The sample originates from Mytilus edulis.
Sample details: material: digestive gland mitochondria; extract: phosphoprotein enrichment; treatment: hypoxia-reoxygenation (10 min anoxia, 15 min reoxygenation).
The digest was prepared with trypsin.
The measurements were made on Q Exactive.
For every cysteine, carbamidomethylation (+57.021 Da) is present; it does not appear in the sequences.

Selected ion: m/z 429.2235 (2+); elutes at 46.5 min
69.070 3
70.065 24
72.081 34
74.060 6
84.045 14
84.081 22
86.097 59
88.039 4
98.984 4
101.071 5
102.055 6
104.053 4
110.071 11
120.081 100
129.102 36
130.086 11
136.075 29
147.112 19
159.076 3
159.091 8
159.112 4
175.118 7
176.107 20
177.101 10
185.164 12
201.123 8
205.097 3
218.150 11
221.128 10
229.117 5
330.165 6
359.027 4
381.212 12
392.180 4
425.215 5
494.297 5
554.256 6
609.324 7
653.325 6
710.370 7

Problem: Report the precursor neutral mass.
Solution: Result 856.432 Da; calc: (m/z − 1.00728) × 2.

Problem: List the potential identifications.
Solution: FTDIYAK
Probability: 99%

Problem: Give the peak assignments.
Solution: 147.112 is y1; 218.150 is y2; 381.212 is y3; 494.297 is y4; 609.324 is y5; 710.370 is y6; 129.102 is y1-H2O; 130.086 is y1-NH3; 201.123 is y2-NH3; 221.128 is a2; 229.117 is DI internal; 330.165 is TDI internal; 392.180 is DIY internal; 74.060 is T immonium; 84.081 is K-NH3 immonium; 86.097 is L/I immonium; 88.039 is D immonium; 120.081 is F immonium; 136.075 is Y immonium

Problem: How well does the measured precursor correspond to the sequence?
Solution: The m/z calculates to 429.2238, so the error is -0.7 ppm.

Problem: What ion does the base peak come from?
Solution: Ion: F immonium. m/z: 120.081. Corresponds to the immonium ion of phenylalanine.